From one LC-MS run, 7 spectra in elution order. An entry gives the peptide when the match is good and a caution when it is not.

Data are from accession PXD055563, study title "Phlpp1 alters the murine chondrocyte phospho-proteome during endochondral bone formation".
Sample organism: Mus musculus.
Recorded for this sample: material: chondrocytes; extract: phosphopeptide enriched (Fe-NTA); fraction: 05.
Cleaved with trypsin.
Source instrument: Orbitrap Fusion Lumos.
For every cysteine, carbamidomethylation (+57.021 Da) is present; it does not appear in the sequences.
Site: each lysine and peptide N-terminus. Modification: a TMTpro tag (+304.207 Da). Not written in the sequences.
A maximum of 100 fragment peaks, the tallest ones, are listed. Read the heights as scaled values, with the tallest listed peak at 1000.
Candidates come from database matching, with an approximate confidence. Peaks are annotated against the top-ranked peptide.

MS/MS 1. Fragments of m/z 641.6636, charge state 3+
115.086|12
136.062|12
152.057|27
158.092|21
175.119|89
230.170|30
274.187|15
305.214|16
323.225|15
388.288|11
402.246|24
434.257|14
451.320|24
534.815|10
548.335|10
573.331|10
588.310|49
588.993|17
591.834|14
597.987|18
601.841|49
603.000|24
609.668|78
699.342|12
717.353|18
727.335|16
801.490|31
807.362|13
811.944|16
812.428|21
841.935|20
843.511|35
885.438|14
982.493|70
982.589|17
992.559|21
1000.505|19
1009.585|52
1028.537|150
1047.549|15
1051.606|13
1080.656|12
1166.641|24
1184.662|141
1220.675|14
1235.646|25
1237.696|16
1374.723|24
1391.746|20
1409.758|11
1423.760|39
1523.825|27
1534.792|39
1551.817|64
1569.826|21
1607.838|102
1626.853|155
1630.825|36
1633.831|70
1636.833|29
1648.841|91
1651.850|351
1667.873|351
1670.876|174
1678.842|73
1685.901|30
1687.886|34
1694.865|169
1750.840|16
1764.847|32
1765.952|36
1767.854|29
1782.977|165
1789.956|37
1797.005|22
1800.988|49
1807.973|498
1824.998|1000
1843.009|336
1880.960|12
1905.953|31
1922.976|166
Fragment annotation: y1-NH3+ at 158.092, y1+ at 175.119, y2+ at 274.187, tag ion at 305.214, y3+ at 402.246, b1+ at 434.257, b2-NH3+ at 573.331, y5+ at 588.310, y6-H2O+ at 699.342, y6+ at 717.353, b4+ at 843.511, y8-H3PO4+ at 885.438, y9-H3PO4+ at 982.493, b6-H3PO4+ at 1009.585, y11-H3PO4+ at 1235.646, b8-H3PO4+ at 1237.696, y12-H3PO4+ at 1391.746, b10-H3PO4+ at 1423.760, b11-H3PO4+ at 1551.817, precursor+ at 1922.976
ID: ERPRPS(+79.97)VEGEQVR (fairly high, 90%)
Modified residues: phosphorylation on S6
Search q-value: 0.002
Species: Mus musculus
Residues the ladder does not order: R2-R4, P5-V7, G9-E10

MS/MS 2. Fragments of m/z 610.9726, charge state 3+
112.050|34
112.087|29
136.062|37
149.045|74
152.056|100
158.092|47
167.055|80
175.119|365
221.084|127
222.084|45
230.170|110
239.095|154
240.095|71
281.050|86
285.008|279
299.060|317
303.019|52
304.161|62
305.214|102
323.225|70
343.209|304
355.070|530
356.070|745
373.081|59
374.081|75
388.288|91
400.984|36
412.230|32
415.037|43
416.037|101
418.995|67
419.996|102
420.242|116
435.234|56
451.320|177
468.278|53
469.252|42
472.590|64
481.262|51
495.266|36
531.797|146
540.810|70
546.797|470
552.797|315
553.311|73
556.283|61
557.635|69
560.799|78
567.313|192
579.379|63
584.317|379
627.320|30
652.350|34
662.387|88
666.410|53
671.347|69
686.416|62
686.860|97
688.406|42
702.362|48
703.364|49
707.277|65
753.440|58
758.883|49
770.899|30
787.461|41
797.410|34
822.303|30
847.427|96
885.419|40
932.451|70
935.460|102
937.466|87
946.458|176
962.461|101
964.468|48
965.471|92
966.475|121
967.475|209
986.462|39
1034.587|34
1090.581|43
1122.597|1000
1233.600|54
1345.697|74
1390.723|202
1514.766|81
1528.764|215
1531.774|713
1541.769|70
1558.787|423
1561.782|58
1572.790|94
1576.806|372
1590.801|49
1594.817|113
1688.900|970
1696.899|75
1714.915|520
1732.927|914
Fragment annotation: immonium R-NH3 at 112.087, y1-NH3+ at 158.092, y1+ at 175.119, tag ion at 305.214, y3+ at 343.209, y4-H3PO4+ at 412.230, b7++ at 531.797, b8++ at 567.313, b10-H2O++ at 652.350, y7-H3PO4+ at 671.347, b3-NH3+ at 686.416, b4-NH3+ at 787.461, b11-H3PO4+ at 1390.723, b13-H3PO4+ at 1558.787
ID: RELTGSNASTS(+79.97)PAR (low, 40%); RELTGSNAS(+79.97)TSPAR (very low, 25%); RELTGSNAST(+79.97)SPAR (very low, 20%)
Species: Mus musculus

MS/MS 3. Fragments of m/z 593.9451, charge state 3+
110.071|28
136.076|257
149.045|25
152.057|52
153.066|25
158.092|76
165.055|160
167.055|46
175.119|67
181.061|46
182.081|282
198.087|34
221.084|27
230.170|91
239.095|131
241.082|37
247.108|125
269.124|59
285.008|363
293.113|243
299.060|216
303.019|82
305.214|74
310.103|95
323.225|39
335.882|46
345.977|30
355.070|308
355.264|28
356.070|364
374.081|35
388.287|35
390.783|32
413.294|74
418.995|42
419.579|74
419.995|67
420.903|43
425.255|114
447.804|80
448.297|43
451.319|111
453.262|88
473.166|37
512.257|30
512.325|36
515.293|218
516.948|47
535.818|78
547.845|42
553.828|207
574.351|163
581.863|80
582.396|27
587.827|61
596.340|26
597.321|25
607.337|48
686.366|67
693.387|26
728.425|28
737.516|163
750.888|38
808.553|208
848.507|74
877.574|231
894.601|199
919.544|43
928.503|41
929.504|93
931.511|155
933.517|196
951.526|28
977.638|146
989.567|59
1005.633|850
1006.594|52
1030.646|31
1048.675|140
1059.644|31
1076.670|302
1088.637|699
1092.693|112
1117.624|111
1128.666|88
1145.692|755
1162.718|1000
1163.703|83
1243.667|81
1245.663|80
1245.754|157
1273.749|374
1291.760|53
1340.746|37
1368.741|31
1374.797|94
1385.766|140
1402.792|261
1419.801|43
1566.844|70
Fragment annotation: immonium Y at 136.076, y1+ at 182.081, y2-H2O+ at 293.113, tag ion at 305.214, b5++ at 587.827, b7-H3PO4++ at 686.366, b1+ at 737.516, b8-H3PO4++ at 750.888, b2+ at 808.553, b3-H3PO4+ at 877.574, b4-H3PO4+ at 1005.633, b5-H3PO4+ at 1076.670, b6-H3PO4+ at 1243.667
ID: KAS(+79.97)QAS(+79.97)QEY (high, 99%)
Modified residues: phosphorylation on S3 and phosphorylation on S6
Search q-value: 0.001
Species: Mus musculus
Residues the ladder does not order: S3-A5, S6-E8

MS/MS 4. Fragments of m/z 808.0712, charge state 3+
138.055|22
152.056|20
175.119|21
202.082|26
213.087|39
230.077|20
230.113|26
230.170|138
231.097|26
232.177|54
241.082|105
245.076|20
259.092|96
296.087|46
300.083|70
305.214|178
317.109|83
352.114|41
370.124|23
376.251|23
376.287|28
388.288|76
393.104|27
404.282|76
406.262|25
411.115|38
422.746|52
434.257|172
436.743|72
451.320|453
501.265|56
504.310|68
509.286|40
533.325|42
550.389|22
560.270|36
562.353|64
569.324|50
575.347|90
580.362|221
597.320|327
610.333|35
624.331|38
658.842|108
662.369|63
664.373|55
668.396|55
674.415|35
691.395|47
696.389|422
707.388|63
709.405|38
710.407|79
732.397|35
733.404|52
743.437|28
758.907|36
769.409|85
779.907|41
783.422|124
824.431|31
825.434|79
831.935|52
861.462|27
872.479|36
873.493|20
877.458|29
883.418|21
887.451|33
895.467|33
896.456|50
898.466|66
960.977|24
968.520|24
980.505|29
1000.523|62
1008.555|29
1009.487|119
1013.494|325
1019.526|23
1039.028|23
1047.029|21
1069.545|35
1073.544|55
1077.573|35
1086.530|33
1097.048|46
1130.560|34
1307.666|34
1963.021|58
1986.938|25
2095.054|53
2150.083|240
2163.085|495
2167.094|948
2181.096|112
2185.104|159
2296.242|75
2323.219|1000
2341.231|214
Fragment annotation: tag ion at 305.214, a1+ at 376.287, b1+ at 404.282, b6++ at 509.286, b2+ at 533.325, b8++ at 624.331, b9-H3PO4++ at 658.842, b3+ at 662.369, b4+ at 733.404, b11-H3PO4++ at 779.907, y12-H3PO4++ at 831.935, b5+ at 861.462, y5-H2O+ at 877.458, y5+ at 895.467, y13-H3PO4++ at 896.456, y14-H3PO4++ at 960.977, y6+ at 1008.555, y7-H3PO4+ at 1077.573, y9-H3PO4+ at 1307.666
ID: VEEAQRTES(+79.97)IEKEGE (fairly high, 85%); anything else (very low, 15%)
Modified residues: phosphorylation on S9
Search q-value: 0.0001
Species: Mus musculus
Residues the ladder does not order: T7-E8, E11-E15

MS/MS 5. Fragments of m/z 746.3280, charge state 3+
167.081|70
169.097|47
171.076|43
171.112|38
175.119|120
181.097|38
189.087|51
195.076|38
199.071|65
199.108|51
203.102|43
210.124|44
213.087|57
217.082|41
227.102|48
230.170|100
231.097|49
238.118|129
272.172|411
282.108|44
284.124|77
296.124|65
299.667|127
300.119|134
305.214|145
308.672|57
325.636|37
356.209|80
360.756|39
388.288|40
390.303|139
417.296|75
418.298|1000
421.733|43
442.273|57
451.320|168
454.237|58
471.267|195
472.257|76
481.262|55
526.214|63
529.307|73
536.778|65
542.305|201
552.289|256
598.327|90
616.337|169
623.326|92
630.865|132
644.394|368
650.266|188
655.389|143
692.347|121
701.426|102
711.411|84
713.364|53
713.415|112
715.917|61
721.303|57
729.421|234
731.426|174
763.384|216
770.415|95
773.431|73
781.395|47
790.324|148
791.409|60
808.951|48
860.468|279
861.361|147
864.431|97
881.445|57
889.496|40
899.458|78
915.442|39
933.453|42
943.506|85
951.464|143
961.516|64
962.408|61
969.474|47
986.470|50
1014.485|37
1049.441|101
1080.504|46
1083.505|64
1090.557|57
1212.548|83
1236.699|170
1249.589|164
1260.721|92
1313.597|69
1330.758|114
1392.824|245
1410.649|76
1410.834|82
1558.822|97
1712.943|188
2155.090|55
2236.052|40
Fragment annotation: y1+ at 175.119, y2+ at 272.172, tag ion at 305.214, y5++ at 325.636, a1+ at 390.303, b1+ at 418.298, y5-H3PO4+ at 552.289, y6-H3PO4+ at 623.326, b3+ at 644.394, y5+ at 650.266, b4-H2O+ at 713.415, y6+ at 721.303, b4+ at 731.426, y7-H3PO4+ at 790.324, b5+ at 860.468, y8-H3PO4+ at 861.361, b6-H2O+ at 943.506, b6+ at 961.516, y9-H3PO4+ at 962.408, y10-H3PO4+ at 1049.441, b7+ at 1090.557
ID: IPESETESTAS(+79.97)APNS(+79.97)PR (high, 98%)
Modified residues: phosphorylation on S11 and phosphorylation on S15
Residues the ladder does not order: P2-E3, S8-S11, P13-S15

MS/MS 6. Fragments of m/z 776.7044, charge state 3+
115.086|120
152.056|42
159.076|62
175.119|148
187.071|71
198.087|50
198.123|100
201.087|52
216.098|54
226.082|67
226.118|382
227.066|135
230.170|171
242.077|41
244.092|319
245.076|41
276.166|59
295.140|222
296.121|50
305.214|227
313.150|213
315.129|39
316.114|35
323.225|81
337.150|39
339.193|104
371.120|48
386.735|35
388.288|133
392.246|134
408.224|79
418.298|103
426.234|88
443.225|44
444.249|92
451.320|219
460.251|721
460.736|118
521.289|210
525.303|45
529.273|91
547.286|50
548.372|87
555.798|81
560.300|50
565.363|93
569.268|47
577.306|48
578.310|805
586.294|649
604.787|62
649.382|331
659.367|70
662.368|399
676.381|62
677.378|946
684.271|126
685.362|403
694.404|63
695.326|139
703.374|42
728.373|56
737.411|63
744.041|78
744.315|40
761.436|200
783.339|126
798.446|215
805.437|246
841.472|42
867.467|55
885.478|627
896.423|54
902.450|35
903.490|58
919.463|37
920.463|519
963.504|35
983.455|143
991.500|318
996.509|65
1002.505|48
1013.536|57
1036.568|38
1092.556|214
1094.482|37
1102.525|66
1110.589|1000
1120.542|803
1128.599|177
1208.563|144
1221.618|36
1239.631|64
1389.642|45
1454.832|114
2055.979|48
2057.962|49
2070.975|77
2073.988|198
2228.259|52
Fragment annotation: internal EG-CO at 159.076, y1+ at 175.119, internal EG at 187.071, internal QS-H2O at 198.087, internal PQ-CO at 198.123, internal AE at 201.087, internal QS at 216.098, internal PQ at 226.118, internal QD at 244.092, y2+ at 276.166, internal PQS-H2O at 295.140, tag ion at 305.214, internal PQS at 313.150, internal QDA at 315.129, internal DAE at 316.114, b1+ at 392.246, internal PQSL at 426.234, y4-NH3+ at 443.225, y4+ at 460.251, b2+ at 521.289, internal PQSLV at 525.303, y5-H3PO4+ at 529.273, y11-H3PO4++ at 555.798, b3-H2O+ at 560.300, b3+ at 578.310, y6-H3PO4+ at 586.294, y11++ at 604.787, a4+ at 649.382, b4-H2O+ at 659.367, b4+ at 677.378, y6+ at 684.271, y7-H3PO4+ at 685.362, precursor-H3PO4+++ at 744.041, y7+ at 783.339, y8-H3PO4+ at 798.446, b5+ at 805.437, y9-H3PO4+ at 885.478, y8+ at 896.423, b6-H2O+ at 902.450, b6+ at 920.463, a7+ at 963.504, y9+ at 983.455, b7+ at 991.500, y10-H3PO4+ at 1013.536, y10-NH3+ at 1094.482, b8-H2O+ at 1102.525, y11-H3PO4+ at 1110.589, b8+ at 1120.542, y11+ at 1208.563, y12-H3PO4+ at 1239.631
ID: SEGVQDAEPQSLVGS(+79.97)PSTR (high, 99%)
Modified residues: phosphorylation on S15
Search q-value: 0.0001
Species: Mus musculus
Residues the ladder does not order: P9-Q10, G14-S15, P16-S17

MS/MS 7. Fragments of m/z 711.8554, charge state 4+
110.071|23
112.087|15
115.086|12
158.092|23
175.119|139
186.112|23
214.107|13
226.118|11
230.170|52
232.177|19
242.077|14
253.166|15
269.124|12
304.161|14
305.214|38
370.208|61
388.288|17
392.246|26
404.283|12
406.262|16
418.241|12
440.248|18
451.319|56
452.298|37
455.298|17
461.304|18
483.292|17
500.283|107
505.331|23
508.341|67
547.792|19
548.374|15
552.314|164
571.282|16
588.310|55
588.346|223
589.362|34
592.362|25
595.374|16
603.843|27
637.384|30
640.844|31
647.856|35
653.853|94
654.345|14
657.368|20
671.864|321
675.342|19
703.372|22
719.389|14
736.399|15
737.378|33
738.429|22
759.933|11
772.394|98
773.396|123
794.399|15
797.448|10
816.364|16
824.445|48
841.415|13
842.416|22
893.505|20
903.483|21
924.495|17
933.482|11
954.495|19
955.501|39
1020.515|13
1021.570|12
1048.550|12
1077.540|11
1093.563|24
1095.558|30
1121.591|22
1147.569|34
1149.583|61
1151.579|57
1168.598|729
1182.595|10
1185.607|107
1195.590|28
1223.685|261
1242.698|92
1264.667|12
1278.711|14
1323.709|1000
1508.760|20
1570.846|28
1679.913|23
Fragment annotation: immonium H at 110.071, immonium R-NH3 at 112.087, tag ion at 305.214, b1+ at 404.283, y1+ at 451.319, b2+ at 461.304, y2+ at 508.341, b3+ at 589.362, y3+ at 637.384, y4+ at 738.429, b6+ at 903.483, y6+ at 924.495, b12-H3PO4+ at 1570.846
ID: VGQAQDILRTDS(+79.97)HDGETEGK (medium, 65%); VGQAQDILRT(+79.97)DSHDGETEGK (very low, 25%)
Species: Mus musculus